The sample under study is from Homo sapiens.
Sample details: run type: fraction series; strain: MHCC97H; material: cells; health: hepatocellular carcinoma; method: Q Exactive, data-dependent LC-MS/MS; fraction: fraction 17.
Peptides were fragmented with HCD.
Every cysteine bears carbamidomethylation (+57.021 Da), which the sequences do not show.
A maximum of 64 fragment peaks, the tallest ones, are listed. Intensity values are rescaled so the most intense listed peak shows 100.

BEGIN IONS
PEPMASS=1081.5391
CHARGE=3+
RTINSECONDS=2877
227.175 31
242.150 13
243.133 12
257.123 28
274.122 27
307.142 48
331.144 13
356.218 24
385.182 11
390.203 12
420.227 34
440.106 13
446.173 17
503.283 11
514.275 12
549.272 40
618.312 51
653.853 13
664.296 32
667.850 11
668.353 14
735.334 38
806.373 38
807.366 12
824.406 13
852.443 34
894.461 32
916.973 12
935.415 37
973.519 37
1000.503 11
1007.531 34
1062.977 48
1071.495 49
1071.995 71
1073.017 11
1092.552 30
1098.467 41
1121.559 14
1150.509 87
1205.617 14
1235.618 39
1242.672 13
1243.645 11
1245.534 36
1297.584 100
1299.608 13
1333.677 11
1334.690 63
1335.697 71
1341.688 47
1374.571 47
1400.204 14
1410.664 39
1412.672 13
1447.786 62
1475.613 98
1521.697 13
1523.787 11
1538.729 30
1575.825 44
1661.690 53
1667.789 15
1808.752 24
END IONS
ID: LELCAVHALNNVLQQQLFSQEAADEICK selected as M+1 - probable
PTMs: only the fixed ones; Molecular formula: C139H225N39O46S2; Calculated monoisotopic mass: 3240.5907 Da; Intensity explained: 57%; Bond coverage: 20 of 27; Protein match: Josephin-2 (JOSD2, Q8TAC2); Protein's organism: Homo sapiens
Matched peaks:
ion	m/z
y2	307.142
y3	420.227
y4	549.272
y5	664.296
y6	735.334
y7	806.373
y8	935.415
y10	1150.509
y11	1297.584
y12	1410.664
y13	1538.729
b2	243.133
b3	356.218
b8	894.461
b9	1007.531
b10	1121.559
b11	1235.618
b11++	618.312
b12	1334.690
b12++	667.850
b13	1447.786
b14	1575.825
b15++	852.443
y13-NH3	1521.697
b6-H2O	668.353
internal-LQ	242.150
internal-QQ	257.123
internal-LC	274.122
internal-CAV	331.144
internal-QQQ	385.182
b12 isotope	1335.697